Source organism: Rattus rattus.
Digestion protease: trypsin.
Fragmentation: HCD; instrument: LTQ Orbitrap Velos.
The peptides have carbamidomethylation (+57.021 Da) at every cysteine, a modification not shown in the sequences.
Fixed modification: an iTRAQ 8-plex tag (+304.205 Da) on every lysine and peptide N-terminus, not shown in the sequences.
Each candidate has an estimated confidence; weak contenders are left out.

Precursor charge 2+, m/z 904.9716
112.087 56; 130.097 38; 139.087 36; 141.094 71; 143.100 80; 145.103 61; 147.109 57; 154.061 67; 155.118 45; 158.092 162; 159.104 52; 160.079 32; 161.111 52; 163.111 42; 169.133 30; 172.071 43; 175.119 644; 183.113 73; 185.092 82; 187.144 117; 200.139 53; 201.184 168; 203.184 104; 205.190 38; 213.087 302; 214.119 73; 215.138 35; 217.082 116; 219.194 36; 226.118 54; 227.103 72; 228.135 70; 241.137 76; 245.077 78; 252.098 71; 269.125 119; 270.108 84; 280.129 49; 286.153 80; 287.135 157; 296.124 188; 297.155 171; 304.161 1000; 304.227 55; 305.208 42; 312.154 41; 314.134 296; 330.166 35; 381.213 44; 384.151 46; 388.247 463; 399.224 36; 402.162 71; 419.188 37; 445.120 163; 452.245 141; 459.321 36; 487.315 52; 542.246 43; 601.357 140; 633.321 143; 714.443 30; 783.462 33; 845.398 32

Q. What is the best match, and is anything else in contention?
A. M(+15.99)VNLSVPDTIDER
Confidence in the match: secure, 99%

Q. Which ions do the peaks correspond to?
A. y1 = 175.119, y2 = 304.161, y3 = 419.188, y5 = 633.321, y7 = 845.398, b1 = 452.245, y1-NH3 = 158.092, y2-H2O = 286.153, y2-NH3 = 287.135, y3-NH3 = 402.162, b2-CH4SO = 487.315, b3-CH4SO = 601.357, b4-CH4SO = 714.443, int. PDT-H2O = 296.124, int. VPD = 312.154, int. PDT = 314.134, int. DTI = 330.166, int. PDTID = 542.246, immonium R-NH3 = 112.087, cleaved tag = 305.208

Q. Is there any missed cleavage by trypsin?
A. No site was missed.

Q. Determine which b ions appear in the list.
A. b1.

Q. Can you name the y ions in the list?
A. y1, y2, y3, y5 and y7.

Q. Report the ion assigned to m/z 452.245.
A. m/z: 452.245 | Ion: b1 | Description: the first residue (M), charge 1+